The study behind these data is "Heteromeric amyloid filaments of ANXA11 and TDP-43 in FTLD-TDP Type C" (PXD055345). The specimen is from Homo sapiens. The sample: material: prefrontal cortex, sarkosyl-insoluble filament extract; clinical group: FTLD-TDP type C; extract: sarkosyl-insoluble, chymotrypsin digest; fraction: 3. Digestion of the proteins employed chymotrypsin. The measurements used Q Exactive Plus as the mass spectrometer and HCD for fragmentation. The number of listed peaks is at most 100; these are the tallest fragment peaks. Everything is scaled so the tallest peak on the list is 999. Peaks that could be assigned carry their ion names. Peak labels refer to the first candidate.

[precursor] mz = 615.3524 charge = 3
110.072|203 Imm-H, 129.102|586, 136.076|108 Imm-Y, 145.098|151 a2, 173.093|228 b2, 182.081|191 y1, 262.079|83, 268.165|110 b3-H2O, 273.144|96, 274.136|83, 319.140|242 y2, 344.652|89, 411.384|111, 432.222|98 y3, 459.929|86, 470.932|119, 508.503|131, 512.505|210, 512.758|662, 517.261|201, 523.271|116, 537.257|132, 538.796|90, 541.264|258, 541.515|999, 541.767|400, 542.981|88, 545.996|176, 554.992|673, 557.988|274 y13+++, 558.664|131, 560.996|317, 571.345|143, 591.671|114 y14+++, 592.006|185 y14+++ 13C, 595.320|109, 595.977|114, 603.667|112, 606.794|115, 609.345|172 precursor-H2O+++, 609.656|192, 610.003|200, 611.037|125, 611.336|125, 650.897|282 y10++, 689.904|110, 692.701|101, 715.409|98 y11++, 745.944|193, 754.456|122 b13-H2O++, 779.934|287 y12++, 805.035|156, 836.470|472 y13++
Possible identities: {"ATLEEKRKEKAKIHY": "99%"}
Mods: none; Calculated monoisotopic mass: 1843.0316 Da; Error: +2.1 ppm; Matched intensity: 30%; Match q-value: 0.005; Peptide ends: one end was not made by the enzyme; Stretches of unproven order: K6-K12